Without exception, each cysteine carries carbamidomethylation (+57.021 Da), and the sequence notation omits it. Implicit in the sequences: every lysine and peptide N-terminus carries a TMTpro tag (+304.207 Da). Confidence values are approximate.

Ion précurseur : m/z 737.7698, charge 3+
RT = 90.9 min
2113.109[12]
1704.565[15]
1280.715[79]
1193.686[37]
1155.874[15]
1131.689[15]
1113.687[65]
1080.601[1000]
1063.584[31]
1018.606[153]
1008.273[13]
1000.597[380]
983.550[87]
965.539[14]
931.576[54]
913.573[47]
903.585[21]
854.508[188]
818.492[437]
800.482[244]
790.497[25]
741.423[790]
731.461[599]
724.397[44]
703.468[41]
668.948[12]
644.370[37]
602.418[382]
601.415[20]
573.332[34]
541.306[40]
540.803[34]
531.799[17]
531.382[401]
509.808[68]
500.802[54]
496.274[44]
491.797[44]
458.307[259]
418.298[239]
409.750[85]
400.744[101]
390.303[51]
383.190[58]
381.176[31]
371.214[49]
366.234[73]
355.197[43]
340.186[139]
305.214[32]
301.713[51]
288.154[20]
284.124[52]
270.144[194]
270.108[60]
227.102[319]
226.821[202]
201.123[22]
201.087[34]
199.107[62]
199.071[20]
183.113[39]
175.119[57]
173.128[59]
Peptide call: IIAESISLPEIPADVLAR [secure, 99%]
Formula: C94[13C]7H172N22[15N]2O30 | Calculated mass: 2210.2847 Da | Share of listed intensity explained: 88% | Bond coverage: 15 of 17 | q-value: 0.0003 | Order not shown by the fragments: V15-A17
Fragment annotation:
2113.109[12] = unknown
1704.565[15] = unknown
1280.715[79] = y12
1193.686[37] = y11
1155.874[15] = unknown
1131.689[15] = b8
1113.687[65] = b8-H2O
1080.601[1000] = y10
1063.584[31] = y10-NH3
1018.606[153] = b7
1008.273[13] = unknown
1000.597[380] = b7-H2O
983.550[87] = y9
965.539[14] = y9-H2O
931.576[54] = b6
913.573[47] = b6-H2O
903.585[21] = a6
854.508[188] = y8
818.492[437] = b5
800.482[244] = b5-H2O
790.497[25] = a5
741.423[790] = y7
731.461[599] = b4
724.397[44] = y7-NH3
703.468[41] = a4
668.948[12] = unknown
644.370[37] = y6
602.418[382] = b3
601.415[20] = unknown
573.332[34] = y5
541.306[40] = y10²⁺ M+1
540.803[34] = y10²⁺
531.799[17] = y10-H2O²⁺
531.382[401] = b2
509.808[68] = unknown
500.802[54] = unknown
496.274[44] = internal PADVL
491.797[44] = unknown
458.307[259] = y4
418.298[239] = b1
409.750[85] = unknown
400.744[101] = unknown
390.303[51] = a1
383.190[58] = internal PADV
381.176[31] = unknown
371.214[49] = y7²⁺
366.234[73] = unknown
355.197[43] = unknown
340.186[139] = internal LPE
305.214[32] = whole tag
301.713[51] = unknown
288.154[20] = internal SIS
284.124[52] = internal PAD
270.144[194] = internal SIS-H2O
270.108[60] = unknown
227.102[319] = internal PE
226.821[202] = unknown
201.123[22] = internal SI
201.087[34] = internal AE
199.107[62] = internal PE-CO
199.071[20] = unknown
183.113[39] = internal SI-H2O
175.119[57] = y1
173.128[59] = internal SI-CO

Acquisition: Proteins were proteolysed with trypsin. The instrument in this experiment was Orbitrap Fusion Lumos.